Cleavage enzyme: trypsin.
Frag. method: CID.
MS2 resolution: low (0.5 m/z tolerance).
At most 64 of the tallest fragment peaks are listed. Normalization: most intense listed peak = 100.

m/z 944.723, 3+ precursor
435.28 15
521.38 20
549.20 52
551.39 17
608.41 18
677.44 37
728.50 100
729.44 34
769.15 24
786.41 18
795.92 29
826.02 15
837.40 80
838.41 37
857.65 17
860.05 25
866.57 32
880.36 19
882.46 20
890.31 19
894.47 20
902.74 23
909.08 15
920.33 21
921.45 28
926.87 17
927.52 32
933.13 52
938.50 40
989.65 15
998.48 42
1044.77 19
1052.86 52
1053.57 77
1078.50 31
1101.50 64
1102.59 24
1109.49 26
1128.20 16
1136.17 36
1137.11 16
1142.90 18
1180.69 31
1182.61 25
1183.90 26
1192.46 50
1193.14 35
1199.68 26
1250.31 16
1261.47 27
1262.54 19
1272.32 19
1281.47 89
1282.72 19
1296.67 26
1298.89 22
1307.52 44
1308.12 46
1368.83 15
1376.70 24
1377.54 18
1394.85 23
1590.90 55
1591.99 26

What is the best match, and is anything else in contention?
FADDLR[Label:13C(6)15N(4)]PLDENC[Carbamidomethyl]DC[Carbamidomethyl]YTC[Carbamidomethyl]QNYSR[Label:13C(6)15N(4)], probability 99%

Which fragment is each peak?
435.28 → y3+
549.20 → y4+
677.44 → y5+
837.40 → y6+
1101.50 → y8+
551.39 → y8++
1261.47 → y9+
1376.70 → y10+
769.15 → y11++
826.02 → y12++
890.31 → y13++
1052.86 → y16++
1136.17 → y17++
1192.46 → y18++
1250.31 → y19++
1307.52 → y20++
728.50 → b6+
1053.57 → b9+
1182.61 → b10+
1296.67 → b11+
786.41 → b13++
866.57 → b14++
998.48 → b16++
1078.50 → b17++
1142.90 → b18++
1199.68 → b19++
1281.47 → b20++
989.65 → b16-H2O++
921.45 → y7-NH3+ or b8-NH3+
938.50 → b8+ or y7+
729.44 → b6+ isotope
838.41 → y6+ isotope
1102.59 → y8+ isotope
1262.54 → y9+ isotope
1377.54 → y10+ isotope

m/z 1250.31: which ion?
The ion y19++ accounts for m/z 1250.31: the last 19 residues (DLRPLDENCDCYTCQNYSR), charge 2+.